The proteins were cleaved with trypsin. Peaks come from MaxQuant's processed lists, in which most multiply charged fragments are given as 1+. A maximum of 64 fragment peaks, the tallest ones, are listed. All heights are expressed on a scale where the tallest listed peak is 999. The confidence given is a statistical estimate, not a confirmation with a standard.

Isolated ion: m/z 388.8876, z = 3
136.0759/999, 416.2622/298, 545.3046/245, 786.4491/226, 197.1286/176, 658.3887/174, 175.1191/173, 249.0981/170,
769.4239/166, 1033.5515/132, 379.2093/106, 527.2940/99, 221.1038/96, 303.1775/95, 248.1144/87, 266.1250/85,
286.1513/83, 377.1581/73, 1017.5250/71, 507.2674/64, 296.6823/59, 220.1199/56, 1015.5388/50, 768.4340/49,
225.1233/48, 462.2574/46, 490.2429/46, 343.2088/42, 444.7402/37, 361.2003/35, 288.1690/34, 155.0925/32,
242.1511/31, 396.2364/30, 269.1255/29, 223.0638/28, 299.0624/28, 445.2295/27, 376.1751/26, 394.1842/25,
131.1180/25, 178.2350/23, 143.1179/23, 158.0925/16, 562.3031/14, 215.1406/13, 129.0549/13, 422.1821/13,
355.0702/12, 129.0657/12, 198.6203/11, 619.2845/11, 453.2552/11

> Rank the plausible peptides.
  LQHQLELQR - 99%

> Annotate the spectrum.
175.1191 -> y1 +R, 303.1775 -> y2 +Q, 416.2622 -> y3 +L, 545.3046 -> y4 +E, 658.3887 -> y5 +L, 786.4491 -> y6 +Q, 462.2574 -> y7++ +H, 242.1511 -> b2 +LQ, 379.2093 -> b3 +H, 507.2674 -> b4 +Q, 158.0925 -> y1-NH3, 286.1513 -> y2-NH3, 527.2940 -> y4-H2O, 768.4340 -> y6-H2O, 769.4239 -> y6-NH3, 453.2552 -> y7-H2O++, 1033.5515 -> y8-H2O, 225.1233 -> b2-NH3, 361.2003 -> b3-H2O, 490.2429 -> b4-NH3, 266.1250 -> internal QH, 394.1842 -> internal QHQ

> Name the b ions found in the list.
b2, b3 and b4.

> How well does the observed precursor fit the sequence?
Calculated m/z: 388.8876; error: -0.1 ppm.

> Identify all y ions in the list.
y1, y2, y3, y4, y5, y6 and y7.